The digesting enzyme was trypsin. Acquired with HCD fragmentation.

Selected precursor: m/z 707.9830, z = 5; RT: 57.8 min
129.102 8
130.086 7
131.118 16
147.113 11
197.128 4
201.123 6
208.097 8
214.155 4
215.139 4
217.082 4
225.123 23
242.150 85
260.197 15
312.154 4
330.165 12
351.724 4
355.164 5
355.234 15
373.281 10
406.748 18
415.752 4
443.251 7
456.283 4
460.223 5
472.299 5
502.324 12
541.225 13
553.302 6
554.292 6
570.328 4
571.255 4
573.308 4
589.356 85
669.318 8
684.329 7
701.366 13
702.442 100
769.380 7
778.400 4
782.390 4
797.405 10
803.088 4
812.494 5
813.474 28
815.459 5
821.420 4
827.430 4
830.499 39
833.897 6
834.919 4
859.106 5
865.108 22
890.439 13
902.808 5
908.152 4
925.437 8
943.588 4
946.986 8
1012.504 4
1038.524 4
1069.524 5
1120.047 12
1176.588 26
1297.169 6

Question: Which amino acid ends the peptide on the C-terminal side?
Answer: K, lysine.

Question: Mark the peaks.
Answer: 702.44 y6 | 242.15 b2 | 589.36 y5 | 830.50 y7 | 813.47 y7-NH3 | 225.12 b2-NH3 | 865.11 b25(3+) | 406.75 y7-H2O(2+) | 355.23 b3 | 260.20 y2 | 701.37 b6 | 541.23 int PAADAD | 502.32 y4 | 330.17 int LSE | 147.11 y1 | 373.28 y3 | 129.10 y1-H2O | 443.25 int LSEI | 130.09 y1-NH3 | 201.12 int LS | 1297.17 b25(2+) | 553.30 b5-NH3 | 812.49 y7-H2O | 355.16 int PAAD | 902.81 b26(3+) | 472.30 y8(2+) | 460.22 int LTNM | 415.75 y7(2+) | 351.72 y6(2+) | 908.15 y26(3+) | 197.13 int LT-H2O | 803.09 b23(3+) | 570.33 b5 | 312.15 int LSE-H2O | 217.08 int SE | 456.28 b4 | 943.59 y8 | 778.40 b14(2+) | 214.16 a2 | 215.14 int LT

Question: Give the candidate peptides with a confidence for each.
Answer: LQLTNMIIEGGHFTLGAQKPAADADLQLSEILK (confidence 99%)

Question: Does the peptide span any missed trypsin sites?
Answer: There are none.

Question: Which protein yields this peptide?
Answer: Chromodomain-helicase-DNA-binding protein 1-like (CHD1L, Q86WJ1), residues 487 to 519.

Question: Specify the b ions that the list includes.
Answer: b2, b3, b4, b5, b6, b14, b23, b25 and b26.

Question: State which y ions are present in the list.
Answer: y1, y2, y3, y4, y5, y6, y7, y8 and y26.